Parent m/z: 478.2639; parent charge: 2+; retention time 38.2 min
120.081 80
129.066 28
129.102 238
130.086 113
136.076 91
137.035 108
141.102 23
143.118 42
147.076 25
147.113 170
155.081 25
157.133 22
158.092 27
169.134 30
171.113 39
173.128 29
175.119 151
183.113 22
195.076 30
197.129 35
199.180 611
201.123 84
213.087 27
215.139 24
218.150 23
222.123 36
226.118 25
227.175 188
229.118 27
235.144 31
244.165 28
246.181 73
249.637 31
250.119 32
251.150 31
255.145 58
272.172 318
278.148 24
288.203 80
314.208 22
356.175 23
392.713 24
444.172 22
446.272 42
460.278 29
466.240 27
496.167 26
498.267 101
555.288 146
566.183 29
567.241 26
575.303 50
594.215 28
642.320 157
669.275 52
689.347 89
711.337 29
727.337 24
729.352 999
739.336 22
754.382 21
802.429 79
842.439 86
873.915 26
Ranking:
1) LLSSGPEPR, probability 99%
Elemental formula: C41H70N12O14
Mass error: -0.2 ppm
Backbone bonds with an ion: 7 of 8
Neutral mass: 954.513 Da
Cleavage: one end was not made by the enzyme
Identified fragments: [(155.081, "internal GP"), (158.092, "y1-NH3"), (173.128, "internal LS-CO"), (175.119, "y1"), (183.113, "internal LS-H2O"), (199.180, "a2"), (201.123, "internal LS"), (227.175, "b2"), (249.637, "y4 2+"), (255.145, "y2-NH3"), (272.172, "y2"), (278.148, "y5 2+"), (314.208, "b3"), (356.175, "y7-H2O 2+"), (498.267, "y4"), (555.288, "y5"), (642.320, "y6"), (711.337, "y7-H2O"), (729.352, "y7"), (842.439, "y8")]

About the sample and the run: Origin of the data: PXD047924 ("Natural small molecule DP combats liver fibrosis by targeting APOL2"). Organism(s): Homo sapiens. Enzyme used for proteolysis: trypsin. Precursors were fragmented using HCD; instrument: Q Exactive.